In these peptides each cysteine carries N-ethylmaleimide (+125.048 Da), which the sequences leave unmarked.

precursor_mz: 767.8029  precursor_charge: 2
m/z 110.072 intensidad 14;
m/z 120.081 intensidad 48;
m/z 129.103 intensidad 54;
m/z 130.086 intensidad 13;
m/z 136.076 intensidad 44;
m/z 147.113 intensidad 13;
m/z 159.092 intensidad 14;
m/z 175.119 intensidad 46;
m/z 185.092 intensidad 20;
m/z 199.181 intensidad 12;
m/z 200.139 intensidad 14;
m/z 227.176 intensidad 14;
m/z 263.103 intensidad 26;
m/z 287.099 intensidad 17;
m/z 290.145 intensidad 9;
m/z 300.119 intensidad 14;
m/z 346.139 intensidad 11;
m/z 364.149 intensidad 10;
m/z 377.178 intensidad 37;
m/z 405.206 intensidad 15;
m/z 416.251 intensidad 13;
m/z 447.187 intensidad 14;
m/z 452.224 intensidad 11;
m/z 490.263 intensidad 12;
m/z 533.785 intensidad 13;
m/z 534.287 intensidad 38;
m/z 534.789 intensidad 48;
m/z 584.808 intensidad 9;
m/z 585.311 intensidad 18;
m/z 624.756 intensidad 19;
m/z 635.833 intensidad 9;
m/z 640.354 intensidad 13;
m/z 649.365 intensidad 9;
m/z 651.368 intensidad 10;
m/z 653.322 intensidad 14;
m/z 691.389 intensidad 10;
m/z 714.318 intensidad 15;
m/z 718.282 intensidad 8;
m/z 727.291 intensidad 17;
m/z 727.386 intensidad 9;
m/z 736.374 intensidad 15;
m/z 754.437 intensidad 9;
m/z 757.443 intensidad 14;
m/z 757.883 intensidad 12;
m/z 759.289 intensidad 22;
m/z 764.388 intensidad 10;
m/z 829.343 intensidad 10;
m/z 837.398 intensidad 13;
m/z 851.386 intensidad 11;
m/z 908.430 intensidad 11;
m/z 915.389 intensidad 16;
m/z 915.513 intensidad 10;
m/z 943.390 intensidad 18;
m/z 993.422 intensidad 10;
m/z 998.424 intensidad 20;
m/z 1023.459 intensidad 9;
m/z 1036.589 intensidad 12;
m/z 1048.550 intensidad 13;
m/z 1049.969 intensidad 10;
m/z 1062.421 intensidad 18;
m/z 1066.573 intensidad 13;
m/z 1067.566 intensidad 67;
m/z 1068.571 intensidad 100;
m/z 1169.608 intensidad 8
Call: DGNWM(ox)M(ox)DYISDR
Estimated probability: 99%
Alternatives: none found
PTMs: oxidation on M5 and oxidation on M6 | Calculated mass: 1533.5864 Da | Explained intensity: 25% | Bonds covered: 8 of 11 | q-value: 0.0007 | Order not shown by the fragments: D1-N3, M6-D7
Annotation: 175.119: y1 | 290.145: y2 | 377.178: y3 | 490.263: y4 | 653.322: y5 | 915.389: y7 | 1062.421: y8 | 624.756: y9++ | 287.099: b3 | 851.386: y7-CH4SO | 998.424: y8-CH4SO | 759.289: precursor-NH3++ | 136.076: imm(Y) | 159.092: imm(W)

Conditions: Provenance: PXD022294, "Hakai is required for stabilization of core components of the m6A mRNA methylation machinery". Species of origin: Drosophila melanogaster. The sample: strain: S2R+; material: cells; genotype: control knockdown (lacZ dsRNA). Cleavage enzyme: trypsin. The mass spectrometer used was Q Exactive Plus, with HCD as the fragmentation method.